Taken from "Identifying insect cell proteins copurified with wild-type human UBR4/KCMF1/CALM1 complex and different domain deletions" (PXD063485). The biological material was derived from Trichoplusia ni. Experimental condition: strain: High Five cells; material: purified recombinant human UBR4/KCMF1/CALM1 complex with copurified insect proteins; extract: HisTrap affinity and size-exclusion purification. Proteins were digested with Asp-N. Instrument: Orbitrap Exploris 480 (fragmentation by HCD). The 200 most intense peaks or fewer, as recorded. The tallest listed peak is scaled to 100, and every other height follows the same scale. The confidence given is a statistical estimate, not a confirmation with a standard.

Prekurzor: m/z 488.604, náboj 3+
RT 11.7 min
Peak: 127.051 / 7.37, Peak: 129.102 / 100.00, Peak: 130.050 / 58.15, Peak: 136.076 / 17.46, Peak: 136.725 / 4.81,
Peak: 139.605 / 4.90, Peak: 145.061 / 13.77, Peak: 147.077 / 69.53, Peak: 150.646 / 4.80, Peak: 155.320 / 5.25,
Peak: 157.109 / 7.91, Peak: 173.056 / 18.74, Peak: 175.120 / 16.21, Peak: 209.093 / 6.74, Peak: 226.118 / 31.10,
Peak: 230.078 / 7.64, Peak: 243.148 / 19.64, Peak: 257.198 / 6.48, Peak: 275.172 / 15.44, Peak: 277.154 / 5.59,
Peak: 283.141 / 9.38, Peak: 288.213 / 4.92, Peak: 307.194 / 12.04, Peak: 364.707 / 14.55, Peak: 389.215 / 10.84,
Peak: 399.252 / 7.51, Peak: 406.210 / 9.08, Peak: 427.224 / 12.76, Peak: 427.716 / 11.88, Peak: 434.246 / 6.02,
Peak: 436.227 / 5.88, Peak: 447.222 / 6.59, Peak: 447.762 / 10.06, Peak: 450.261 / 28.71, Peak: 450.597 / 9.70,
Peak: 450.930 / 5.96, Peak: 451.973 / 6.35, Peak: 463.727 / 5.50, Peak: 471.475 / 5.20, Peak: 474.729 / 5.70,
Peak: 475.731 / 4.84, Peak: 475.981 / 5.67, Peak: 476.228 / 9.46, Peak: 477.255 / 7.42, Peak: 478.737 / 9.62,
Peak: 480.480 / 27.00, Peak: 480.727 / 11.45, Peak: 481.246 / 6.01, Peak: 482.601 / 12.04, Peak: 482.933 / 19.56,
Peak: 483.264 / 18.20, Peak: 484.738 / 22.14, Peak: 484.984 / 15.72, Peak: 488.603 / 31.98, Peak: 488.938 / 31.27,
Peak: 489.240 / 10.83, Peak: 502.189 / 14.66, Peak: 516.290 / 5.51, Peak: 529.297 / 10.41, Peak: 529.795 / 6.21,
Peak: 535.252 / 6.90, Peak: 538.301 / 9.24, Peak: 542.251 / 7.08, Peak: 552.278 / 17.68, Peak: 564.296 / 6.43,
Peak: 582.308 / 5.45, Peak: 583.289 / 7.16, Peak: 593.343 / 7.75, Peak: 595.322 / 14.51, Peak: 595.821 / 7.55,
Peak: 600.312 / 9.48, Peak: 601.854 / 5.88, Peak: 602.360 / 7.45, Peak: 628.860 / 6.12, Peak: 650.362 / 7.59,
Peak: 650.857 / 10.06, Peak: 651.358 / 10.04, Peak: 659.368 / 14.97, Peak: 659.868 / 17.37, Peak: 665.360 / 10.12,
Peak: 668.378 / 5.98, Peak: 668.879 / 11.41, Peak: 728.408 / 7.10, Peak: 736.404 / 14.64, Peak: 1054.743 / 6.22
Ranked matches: {"DGGNKKKALYNKQ": "99%"}
Theoretical neutral mass: 1462.7892 Da; Intensity explained: 55%; Backbone bonds with an ion: 10 of 12; Protein: Protein alan shepard (LOC113498558, A0A7E5W1L4); Protein's organism: Trichoplusia ni
Peak assignments:
ion	m/z
y1-NH3	130.05
imm Y	136.08
a2	145.06
y1	147.08
b2	173.06
b3	230.08
int NK	243.15
int KK	257.20
y2	275.17
int LY	277.15
b7^2	364.71
y3	389.22
int YNK	406.21
b9-H2O^2	447.76
y12^3	450.26
y12^3 M+1	450.60
y12^3 M+2	450.93
prec-H2O^3	482.60
prec-NH3^3	482.93
prec-NH3^3 M+1	483.26
prec^3	488.60
prec^3 M+1	488.94
b10-H2O^2	529.30
b10-H2O^2 M+1	529.80
y4-NH3	535.25
b10^2	538.30
y4	552.28
b6-NH3	583.29
b11^2	595.32
b11^2 M+1	595.82
b6	600.31
b12-H2O^2	650.36
b12-NH3^2	650.86
b12-NH3^2 M+1	651.36
b12^2	659.37
b12^2 M+1	659.87
y5	665.36
b7	728.41
y6	736.40